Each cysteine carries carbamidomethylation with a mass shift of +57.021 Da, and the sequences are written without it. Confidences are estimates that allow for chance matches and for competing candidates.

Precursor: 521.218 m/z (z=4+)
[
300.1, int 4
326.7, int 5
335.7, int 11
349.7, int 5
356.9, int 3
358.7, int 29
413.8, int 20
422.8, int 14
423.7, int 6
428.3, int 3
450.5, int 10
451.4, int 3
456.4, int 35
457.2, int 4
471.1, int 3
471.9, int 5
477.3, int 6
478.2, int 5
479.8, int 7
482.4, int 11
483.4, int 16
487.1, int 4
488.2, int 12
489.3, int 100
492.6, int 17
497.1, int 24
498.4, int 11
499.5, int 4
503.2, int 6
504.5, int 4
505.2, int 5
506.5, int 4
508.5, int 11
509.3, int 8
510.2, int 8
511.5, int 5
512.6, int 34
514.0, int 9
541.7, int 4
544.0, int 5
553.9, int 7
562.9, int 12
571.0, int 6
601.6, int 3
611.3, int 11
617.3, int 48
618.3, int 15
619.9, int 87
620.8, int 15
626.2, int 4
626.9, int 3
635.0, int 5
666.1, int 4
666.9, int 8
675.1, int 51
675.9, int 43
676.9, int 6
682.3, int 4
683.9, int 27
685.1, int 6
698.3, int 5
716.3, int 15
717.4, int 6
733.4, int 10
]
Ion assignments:
y12+++ or y8-H2O++: 489.3
y10++: 619.9
b5: 617.3
y11+++: 456.4
b6++: 358.7
y11++: 683.9
p-H3PO4++++: 497.1
y10+++ or b7-H2O++: 413.8
b6: 716.3
b5 isotope: 618.3
b7++: 422.8
y9++: 562.9
b4: 488.2
y8++: 498.4
y12++ or b13-H2O++: 733.4
y9-H3PO4++: 514.0
b6 isotope: 717.4
Putative IDs: {"REDSEVQNESDGHT[+79.9663]DRK": "45%", "REDSEVQNES[+79.9663]DGHTDRK": "40%"}
Source protein: Protein IWS1 homolog (Iws1, Q8C1D8)
Neutral mass: 2080.843 Da

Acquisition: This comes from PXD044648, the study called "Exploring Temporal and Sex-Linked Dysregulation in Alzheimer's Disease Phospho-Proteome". Biological source: Mus musculus. Sample conditions: material: hippocampus; time: 9 months of age; extract: TiO2-enriched phosphopeptides. The peptides come from proteins digested with trypsin. The instrument was LTQ Orbitrap Elite, and the fragmentation method was CID. The fragment scans are low resolution (about ±0.5 m/z).